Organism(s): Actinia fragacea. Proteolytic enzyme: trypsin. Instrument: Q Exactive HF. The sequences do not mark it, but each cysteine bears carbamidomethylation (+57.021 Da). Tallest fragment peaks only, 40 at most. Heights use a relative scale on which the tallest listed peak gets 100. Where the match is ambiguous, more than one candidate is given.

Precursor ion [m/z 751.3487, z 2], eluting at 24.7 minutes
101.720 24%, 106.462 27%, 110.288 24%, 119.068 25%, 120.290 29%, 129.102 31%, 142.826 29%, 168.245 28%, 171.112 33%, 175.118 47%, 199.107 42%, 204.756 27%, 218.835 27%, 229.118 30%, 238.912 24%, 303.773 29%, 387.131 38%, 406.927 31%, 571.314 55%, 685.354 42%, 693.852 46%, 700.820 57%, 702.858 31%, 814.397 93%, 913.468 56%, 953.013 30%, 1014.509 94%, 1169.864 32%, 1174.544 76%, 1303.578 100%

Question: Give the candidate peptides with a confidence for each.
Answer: TPECTVENPEAVR [firm]

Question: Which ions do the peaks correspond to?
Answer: a2 = 171.112, y1 = 175.118, b2 = 199.107, VE internal = 229.118, PEC internal = 387.131, y5 = 571.314, y6 = 685.354, y12^2+ = 700.820, y7 = 814.397, y8 = 913.468, y9 = 1014.509, y10 = 1174.544, y11 = 1303.578

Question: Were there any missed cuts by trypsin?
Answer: There are none.

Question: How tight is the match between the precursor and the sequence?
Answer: From the calculated m/z, 751.3512, an error of -3.3 ppm follows.